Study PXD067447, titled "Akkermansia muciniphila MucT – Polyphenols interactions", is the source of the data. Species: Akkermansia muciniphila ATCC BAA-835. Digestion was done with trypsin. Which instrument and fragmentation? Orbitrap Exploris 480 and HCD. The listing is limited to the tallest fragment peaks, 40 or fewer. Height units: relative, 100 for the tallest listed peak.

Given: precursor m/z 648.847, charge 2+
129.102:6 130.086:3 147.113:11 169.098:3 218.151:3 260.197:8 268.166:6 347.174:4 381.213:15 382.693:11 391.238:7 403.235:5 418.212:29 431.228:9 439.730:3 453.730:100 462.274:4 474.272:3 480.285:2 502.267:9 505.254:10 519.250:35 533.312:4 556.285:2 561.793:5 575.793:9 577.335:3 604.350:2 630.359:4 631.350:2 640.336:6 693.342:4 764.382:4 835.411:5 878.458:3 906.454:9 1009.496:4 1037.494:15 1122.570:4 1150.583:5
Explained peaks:
y1+ +K: 147.11
y2+ +I: 260.20
y3+ +M: 391.24
y4+ +A: 462.27
y5+ +A: 533.31
y6+ +A: 604.35
b5+: 556.29
b6+ +H: 693.34
b6++: 347.17
b7+ +A: 764.38
b7++: 382.69
b8+ +A: 835.41
b8++: 418.21
b9+ +A: 906.45
b9++: 453.73
b10+ +M: 1037.49
b10++: 519.25
b11+ +I: 1150.58
b11++: 575.79
y1-H2O+: 129.10
y1-NH3+: 130.09
a9+: 878.46
a10+: 1009.50
p-NH3++: 640.34
Peptide: ARQEAHAAAMIK [99%]
Calculated monoisotopic mass: 1295.6768 Da
Intensity explained: 77%
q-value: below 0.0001
Species: Akkermansia muciniphila
Precursor neutral mass: 1295.679 Da
Residues whose order the peaks leave open: A1-A5